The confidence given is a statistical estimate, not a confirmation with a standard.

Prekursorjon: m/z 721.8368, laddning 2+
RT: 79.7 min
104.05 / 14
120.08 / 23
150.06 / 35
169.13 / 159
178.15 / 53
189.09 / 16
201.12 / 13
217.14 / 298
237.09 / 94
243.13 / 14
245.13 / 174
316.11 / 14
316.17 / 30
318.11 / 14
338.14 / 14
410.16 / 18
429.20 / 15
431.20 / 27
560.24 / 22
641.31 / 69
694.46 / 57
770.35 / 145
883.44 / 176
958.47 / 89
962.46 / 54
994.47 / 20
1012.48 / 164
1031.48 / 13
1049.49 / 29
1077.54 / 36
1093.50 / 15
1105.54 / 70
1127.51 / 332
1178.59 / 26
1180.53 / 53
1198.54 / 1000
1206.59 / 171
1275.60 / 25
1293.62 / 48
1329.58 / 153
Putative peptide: LMADELERFTSM (99%)
Modifications: none
Theoretical neutral mass: 1441.6581 Da
Error: +0.6 ppm
Share of listed intensity explained: 89%
Backbone bonds with an ion: 11 of 11
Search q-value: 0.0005
Organism: Homo sapiens
Observed mass: 1441.659 Da
Fragment annotation:
| m/z | ion |
|---|---|
| 104.05 | Imm-M |
| 120.08 | Imm-F |
| 150.06 | y1 |
| 189.09 | int(TS) |
| 217.14 | a2 |
| 237.09 | y2 |
| 243.13 | int(EL) |
| 245.13 | b2 |
| 316.11 | int(ADE) |
| 316.17 | b3 |
| 318.11 | int(MAD) |
| 338.14 | y3 |
| 429.20 | int(ADEL) |
| 431.20 | b4 |
| 560.24 | b5 |
| 641.31 | y5 |
| 770.35 | y6 |
| 883.44 | y7 |
| 958.47 | b8 |
| 994.47 | y8-H2O |
| 1012.48 | y8 |
| 1077.54 | a9 |
| 1105.54 | b9 |
| 1127.51 | y9 |
| 1178.59 | a10 |
| 1180.53 | y10-H2O |
| 1198.54 | y10 |
| 1206.59 | b10 |
| 1275.60 | b11-H2O |
| 1293.62 | b11 |
| 1329.58 | y11 |

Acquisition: Sampled organism(s): Homo sapiens. Digestion protocol: none (no protease). Spectrometer: Q Exactive HF.